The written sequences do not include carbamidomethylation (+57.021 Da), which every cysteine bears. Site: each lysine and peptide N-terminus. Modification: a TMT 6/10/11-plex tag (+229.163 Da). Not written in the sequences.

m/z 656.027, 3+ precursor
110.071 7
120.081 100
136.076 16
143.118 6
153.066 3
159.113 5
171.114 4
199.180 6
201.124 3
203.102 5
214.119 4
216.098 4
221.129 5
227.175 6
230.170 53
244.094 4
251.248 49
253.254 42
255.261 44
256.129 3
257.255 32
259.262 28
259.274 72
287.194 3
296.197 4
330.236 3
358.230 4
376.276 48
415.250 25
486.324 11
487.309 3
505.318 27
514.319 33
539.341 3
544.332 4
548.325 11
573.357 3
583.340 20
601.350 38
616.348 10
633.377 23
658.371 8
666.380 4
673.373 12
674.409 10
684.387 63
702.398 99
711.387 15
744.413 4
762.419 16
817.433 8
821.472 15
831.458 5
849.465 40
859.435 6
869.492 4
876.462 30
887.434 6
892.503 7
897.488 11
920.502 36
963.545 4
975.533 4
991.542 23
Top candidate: GAGVSTFAAVNEQEK (99%)
PTMs: only the fixed ones
Monoisotopic mass: 1965.0573 Da
Matched intensity: 65%
Protein match: Uncharacterized protein (MGAL_10B010067, A0A8B6D076)
Location: 217-231
Order taken from the database: none
Fragment assignments: 376.276 [y1], 505.318 [y2], 633.377 [y3], 762.419 [y4], 876.462 [y5], 975.533 [y6], 287.194 [b1], 358.230 [b2], 415.250 [b3], 514.319 [b4], 601.350 [b5], 702.398 [b6], 849.465 [b7], 920.502 [b8], 991.542 [b9], 487.309 [y2-H2O], 616.348 [y3-NH3], 744.413 [y4-H2O], 859.435 [y5-NH3], 583.340 [b5-H2O], 684.387 [b6-H2O], 831.458 [b7-H2O], 330.236 [a2], 486.324 [a4], 573.357 [a5], 821.472 [a7], 892.503 [a8], 963.545 [a9], 143.118 [int. AV-CO], 171.114 [int. AV], 214.119 [int. VN], 216.098 [int. NE-CO], 244.094 [int. NE], 120.081 [Imm-F], 230.170 [whole tag]

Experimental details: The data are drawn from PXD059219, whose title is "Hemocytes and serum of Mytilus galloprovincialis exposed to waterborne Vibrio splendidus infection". Taxonomy: Mytilus galloprovincialis. Recorded for this sample: run type: fraction series; material: hemocytes; tmt mix: 5 control and 5 Vibrio splendidus infected pools; fraction: high pH fraction 4. Cleavage enzyme: trypsin. Recorded on LTQ Orbitrap Elite.